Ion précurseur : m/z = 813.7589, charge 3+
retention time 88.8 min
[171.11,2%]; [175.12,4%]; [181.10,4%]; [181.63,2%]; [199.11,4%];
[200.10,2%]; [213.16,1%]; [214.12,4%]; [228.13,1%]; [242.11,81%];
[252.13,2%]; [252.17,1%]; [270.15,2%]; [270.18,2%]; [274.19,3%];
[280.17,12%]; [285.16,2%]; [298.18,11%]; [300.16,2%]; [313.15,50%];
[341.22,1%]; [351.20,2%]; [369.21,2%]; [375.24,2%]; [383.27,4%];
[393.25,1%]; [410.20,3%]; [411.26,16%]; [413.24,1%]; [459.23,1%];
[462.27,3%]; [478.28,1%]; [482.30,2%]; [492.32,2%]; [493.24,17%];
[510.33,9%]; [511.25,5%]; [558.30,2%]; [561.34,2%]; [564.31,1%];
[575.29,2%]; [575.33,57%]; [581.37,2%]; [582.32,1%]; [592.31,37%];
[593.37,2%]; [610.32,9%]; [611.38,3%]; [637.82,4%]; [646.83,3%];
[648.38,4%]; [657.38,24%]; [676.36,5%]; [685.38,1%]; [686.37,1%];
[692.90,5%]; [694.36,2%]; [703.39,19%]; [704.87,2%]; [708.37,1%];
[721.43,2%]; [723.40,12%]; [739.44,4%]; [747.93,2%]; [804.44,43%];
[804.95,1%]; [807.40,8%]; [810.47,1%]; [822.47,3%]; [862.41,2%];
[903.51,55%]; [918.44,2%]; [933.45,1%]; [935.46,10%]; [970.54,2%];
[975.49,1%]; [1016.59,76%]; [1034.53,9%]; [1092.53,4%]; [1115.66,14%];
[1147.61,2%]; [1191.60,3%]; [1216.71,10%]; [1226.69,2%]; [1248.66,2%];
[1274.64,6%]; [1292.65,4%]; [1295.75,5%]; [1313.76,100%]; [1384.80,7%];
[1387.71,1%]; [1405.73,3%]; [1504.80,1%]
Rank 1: DALLASHPSAEVTIVQMDVSSLR (0.90)
Modifications: none | Formula: C104H175N29O36S | Monoisotopic mass: 2438.2475 Da | Mass error: +3.0 ppm | Share of listed intensity explained: 10% | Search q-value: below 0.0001 | Protein: 3-keto-steroid reductase/17-beta-hydroxysteroid dehydrogenase 7 (Hsd17b7, A0A8C2M2F1) | Protein positions: 46-68 | Organism: Cricetulus griseus | Measured neutral mass: 2438.255 Da
What each peak is:
y1: 175.12
y3: 375.24
y4: 462.27
y5: 561.34
y6: 676.36
y7: 807.40
y8: 935.46
y9: 1034.53
y10: 1147.61
y11: 1248.66
b3: 300.16
b4: 413.24
b7: 708.37
b11: 1092.53
b12: 1191.60
b13: 1292.65
b13(2+): 646.83
b14: 1405.73
b15: 1504.80
y8-17: 918.44
y8-18(2+): 459.23
b13-18: 1274.64
b13-18(2+): 637.82
b14-18(2+): 694.36

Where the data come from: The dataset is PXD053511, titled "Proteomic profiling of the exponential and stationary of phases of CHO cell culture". Species sampled: Cricetulus griseus. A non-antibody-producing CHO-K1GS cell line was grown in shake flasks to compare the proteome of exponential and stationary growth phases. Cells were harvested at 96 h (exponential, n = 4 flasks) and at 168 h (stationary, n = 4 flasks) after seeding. Experimental condition: strain: CHO-K1GS (non-antibody producing); material: cell pellet; medium: CD FortiCHO with 4 mM L-glutamine; treatment: cycloheximide before harvest; dose: 100 µg/ml for 5 min; time: 96 h (exponential phase). Protein digestion was performed with trypsin. Spectra were recorded on Orbitrap Eclipse using HCD fragmentation.